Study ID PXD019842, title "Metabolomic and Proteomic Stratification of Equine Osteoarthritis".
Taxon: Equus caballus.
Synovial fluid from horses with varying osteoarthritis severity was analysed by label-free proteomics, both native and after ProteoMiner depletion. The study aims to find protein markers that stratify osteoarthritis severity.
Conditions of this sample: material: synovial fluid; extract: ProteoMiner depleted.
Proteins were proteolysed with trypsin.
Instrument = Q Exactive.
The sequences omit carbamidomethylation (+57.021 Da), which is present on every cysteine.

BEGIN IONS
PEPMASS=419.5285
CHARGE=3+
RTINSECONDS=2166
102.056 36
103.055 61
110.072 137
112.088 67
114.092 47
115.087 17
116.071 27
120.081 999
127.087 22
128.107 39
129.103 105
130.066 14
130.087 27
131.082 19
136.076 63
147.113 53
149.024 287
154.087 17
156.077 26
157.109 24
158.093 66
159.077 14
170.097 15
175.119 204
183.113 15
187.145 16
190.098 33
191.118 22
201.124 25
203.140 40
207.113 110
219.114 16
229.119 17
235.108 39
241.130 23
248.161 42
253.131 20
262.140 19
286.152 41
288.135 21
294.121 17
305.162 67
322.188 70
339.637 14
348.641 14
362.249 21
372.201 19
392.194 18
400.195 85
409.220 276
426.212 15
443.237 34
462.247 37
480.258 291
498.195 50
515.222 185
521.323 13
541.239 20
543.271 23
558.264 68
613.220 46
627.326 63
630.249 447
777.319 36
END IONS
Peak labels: 102.056 = immonium E | 112.088 = immonium R-NH3 | 120.081 = immonium F | 131.082 = internal AS-CO | 157.109 = y1-H2O | 158.093 = y1-NH3 | 159.077 = internal AS | 175.119 = y1 | 191.118 = internal FA-CO | 207.113 = internal SF-CO | 219.114 = internal FA | 235.108 = internal SF | 286.152 = b2 | 305.162 = y2-NH3 | 322.188 = y2 | 372.201 = a3 | 392.194 = y3-NH3 | 400.195 = b3 | 409.220 = y3 | 462.247 = y4-H2O | 480.258 = y4 | 498.195 = b4-NH3 | 515.222 = b4 | 613.220 = b5-NH3 | 627.326 = y5 | 630.249 = b5 | 777.319 = b6
Proposed sequence: RENDDFASFR, probability 99%
Chemical formula: C53H77N17O19
Theoretical neutral mass: 1255.5582 Da
Mass error: +4.4 ppm
Intensity explained: 70%
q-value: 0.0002
Taxon: Equus caballus
Observed mass: 1255.564 Da